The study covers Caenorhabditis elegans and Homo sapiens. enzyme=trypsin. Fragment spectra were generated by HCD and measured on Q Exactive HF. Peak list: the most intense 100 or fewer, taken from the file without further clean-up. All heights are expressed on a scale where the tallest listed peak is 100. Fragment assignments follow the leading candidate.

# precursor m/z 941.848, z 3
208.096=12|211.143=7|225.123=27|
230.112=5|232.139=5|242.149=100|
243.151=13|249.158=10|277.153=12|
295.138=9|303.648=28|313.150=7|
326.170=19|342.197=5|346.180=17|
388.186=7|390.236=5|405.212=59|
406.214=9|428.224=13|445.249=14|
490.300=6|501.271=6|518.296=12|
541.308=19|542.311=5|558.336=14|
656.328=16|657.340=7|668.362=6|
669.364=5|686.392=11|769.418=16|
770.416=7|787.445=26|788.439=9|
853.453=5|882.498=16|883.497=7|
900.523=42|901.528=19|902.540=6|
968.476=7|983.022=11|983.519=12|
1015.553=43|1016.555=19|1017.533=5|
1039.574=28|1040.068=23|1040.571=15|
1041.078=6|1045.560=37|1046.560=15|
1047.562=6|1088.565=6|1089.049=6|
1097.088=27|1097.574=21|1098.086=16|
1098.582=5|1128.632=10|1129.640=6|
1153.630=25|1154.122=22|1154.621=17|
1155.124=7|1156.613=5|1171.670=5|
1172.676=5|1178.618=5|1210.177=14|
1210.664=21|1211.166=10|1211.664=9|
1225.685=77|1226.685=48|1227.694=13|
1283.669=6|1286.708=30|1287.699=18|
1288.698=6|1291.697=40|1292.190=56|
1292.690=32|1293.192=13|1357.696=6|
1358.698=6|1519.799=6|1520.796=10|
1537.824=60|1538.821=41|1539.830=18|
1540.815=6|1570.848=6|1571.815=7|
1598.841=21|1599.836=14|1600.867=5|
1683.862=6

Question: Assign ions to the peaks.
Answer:
211.143 int PI
225.123 b2-NH3
230.112 int TQ
232.139 y2
242.149 b2
243.151 b2 isotope
249.158 int YL-CO
277.153 int YL
295.138 int PSQ-H2O
313.150 int PSQ
326.170 int PID
346.180 y3
388.186 b3-NH3
390.236 int YLI
405.212 b3
406.214 b3 isotope
428.224 y4-NH3
445.249 y4
490.300 a4
501.271 b4-NH3
518.296 b4
541.308 y5-NH3
542.311 y5-NH3 isotope
558.336 y5
668.362 y12-H2O 2+
686.392 y6
769.418 y14 2+
787.445 y7
882.498 y8-H2O
883.497 y8-H2O isotope
900.523 y8
901.528 y8 isotope
983.022 y18 2+
983.519 y18 2+ isotope
1015.553 y9
1016.555 y9 isotope
1039.574 y19 2+
1040.068 y19 2+ isotope
1040.571 y19 2+ 2nd isotope
1041.078 y19 2+ 3rd isotope
1088.565 y20-NH3 2+
1097.088 y20 2+
1128.632 y10
1129.640 y10 isotope
1153.630 y21 2+
1154.122 y21 2+ isotope
1154.621 y21 2+ 2nd isotope
1155.124 y21 2+ 3rd isotope
1171.670 b10
1172.676 b10 isotope
1210.177 y22 2+
1225.685 y11
1226.685 y11 isotope
1227.694 y11 2nd isotope
1286.708 b11
1291.697 y23 2+
1292.190 y23 2+ isotope
1292.690 y23 2+ 2nd isotope
1293.192 y23 2+ 3rd isotope
1519.799 y14-H2O
1520.796 y14-NH3
1537.824 y14
1538.821 y14 isotope
1539.830 y14 2nd isotope
1570.848 a14
1598.841 b14
1599.836 b14 isotope

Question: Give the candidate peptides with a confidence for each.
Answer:
1. LQYLIDLGRVDPSQPIDLTQLVNGR (99%)

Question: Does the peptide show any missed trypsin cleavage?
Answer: The number of missed sites is 1: after R9.

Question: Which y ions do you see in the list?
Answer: y2, y3, y4, y5, y6, y7, y8, y9, y10, y11, y14, y18, y19, y20, y21, y22 and y23.

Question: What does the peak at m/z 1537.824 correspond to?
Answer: mz=1537.824; ion=y14; description=the last 14 residues (PSQPIDLTQLVNGR), charge 1+